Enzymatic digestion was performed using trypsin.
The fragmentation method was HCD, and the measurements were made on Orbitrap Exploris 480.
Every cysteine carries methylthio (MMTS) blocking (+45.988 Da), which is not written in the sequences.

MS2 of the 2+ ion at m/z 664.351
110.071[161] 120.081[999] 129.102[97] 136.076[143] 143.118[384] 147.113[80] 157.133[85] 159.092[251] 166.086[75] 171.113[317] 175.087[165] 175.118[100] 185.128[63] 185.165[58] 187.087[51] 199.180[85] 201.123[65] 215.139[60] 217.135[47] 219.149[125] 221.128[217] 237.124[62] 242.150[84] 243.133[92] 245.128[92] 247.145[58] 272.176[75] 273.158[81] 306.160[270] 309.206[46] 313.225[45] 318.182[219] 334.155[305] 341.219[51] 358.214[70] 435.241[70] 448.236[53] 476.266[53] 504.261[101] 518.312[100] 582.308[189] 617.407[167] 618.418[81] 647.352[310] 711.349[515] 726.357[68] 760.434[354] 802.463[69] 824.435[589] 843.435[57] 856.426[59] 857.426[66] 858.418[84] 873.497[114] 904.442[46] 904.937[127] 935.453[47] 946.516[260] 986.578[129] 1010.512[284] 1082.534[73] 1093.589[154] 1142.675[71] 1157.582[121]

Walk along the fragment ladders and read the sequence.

Neutral precursor mass: 1326.687 Da, from m/z 664.351 at charge 2+.

y fragments, read from the C-terminus, starting with one water and one proton (19.018):
y1 175.118: +156.100 = R
y3 435.241: +260.123 = tentatively L/I + M(+15.99), or P + Y, order unknown
y4 582.308: +147.067 = F
y5 711.349: +129.041 = E
y6 824.435: +113.086 = L/I
y7 1010.512: +186.077 = W
y8 1157.582: +147.070 = F
End of the y ladder to MH+: 170.11 = tentatively A + V, or G + L/I, order unknown

The b-ion series, read from the N-terminus, with a start of 1.007 (one proton):
b2 171.113: +170.106 = tentatively A + V, or G + L/I, order unknown
b3 318.182: +147.069 = F
b4 504.261: +186.079 = W

Sequence with mass gaps: (170.106 Da)FWLEF(260.123 Da)R. I and L are not distinguished.

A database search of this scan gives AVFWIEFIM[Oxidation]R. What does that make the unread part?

170.106: AV, 170.106 by calculation
260.123: IM[Oxidation], 260.119 by calculation
Whole peptide: calculated 1326.679 Da, measured 1326.687.

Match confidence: 99%
Peak annotations:
y_1: 175.118
y_3: 435.241
y_4: 582.308
y_5: 711.349
y_6: 824.435
y_7: 1010.512
y_8: 1157.582
b_2: 171.113
b_3: 318.182
b_4: 504.261
y_4-64: 518.312
y_5-64: 647.352
y_6-64: 760.434
y_7-64: 946.516
y_8-64: 1093.589
a_2: 143.118
a_4: 476.266
internal IE-28: 215.139
internal VF-28: 219.149
internal IE: 243.133
internal VF: 247.145
internal FW-28: 306.160
internal FW: 334.155
Imm-F: 120.081
Imm-W: 159.092